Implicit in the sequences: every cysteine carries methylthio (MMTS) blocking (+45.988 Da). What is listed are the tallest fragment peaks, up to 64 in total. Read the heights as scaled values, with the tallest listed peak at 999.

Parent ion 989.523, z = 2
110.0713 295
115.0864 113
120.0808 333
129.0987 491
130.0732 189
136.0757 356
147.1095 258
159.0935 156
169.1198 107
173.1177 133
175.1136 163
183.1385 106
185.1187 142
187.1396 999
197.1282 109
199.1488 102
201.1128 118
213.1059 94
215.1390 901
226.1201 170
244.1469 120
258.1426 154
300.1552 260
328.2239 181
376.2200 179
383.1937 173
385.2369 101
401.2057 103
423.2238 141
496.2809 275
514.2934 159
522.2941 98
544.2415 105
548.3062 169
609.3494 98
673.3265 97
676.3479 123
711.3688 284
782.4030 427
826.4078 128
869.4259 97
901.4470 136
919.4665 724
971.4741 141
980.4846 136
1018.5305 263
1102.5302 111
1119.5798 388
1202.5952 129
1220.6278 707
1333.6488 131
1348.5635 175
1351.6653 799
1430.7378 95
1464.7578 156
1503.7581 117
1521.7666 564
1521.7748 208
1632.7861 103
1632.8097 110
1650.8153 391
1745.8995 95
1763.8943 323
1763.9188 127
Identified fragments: [(376.22, "y3 +TQK"), (548.31, "y5 +TA"), (711.37, "y6 +Y"), (782.40, "y7 +A"), (919.47, "y8 +H"), (1018.53, "y9 +V"), (1119.58, "y10 +T"), (1220.63, "y11 +T"), (1351.67, "y12 +M"), (1464.76, "y13 +L"), (1521.77, "y14 +G"), (1650.82, "y15 +E"), (1763.89, "y16 +I"), (215.14, "b2 +TI"), (328.22, "b3 +I"), (514.29, "b5 +EG"), (1430.74, "b13"), (258.14, "y2-NH3"), (901.45, "y8-H2O"), (1333.65, "y12-H2O"), (1503.76, "y14-H2O"), (1632.81, "y15-H2O"), (1745.90, "y16-H2O"), (197.13, "b2-H2O"), (496.28, "b5-H2O"), (300.16, "int. IEG"), (110.07, "immonium H"), (136.08, "immonium Y")]
Proposed peptide: TIIEGLMTTVHAYTATQK
Certainty: 99%
Modified residues: none | Calculated mass: 1977.0241 Da | Explained intensity: 56% | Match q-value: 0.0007 | Protein: Glyceraldehyde-3-phosphate dehydrogenase (GAPDH, A0AAD8FZS8) | Specificity: one end was not made by the enzyme

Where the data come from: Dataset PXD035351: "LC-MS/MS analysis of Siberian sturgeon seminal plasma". Sample species: Acipenser baerii. Digestion: trypsin. Recorded on Orbitrap Exploris 480.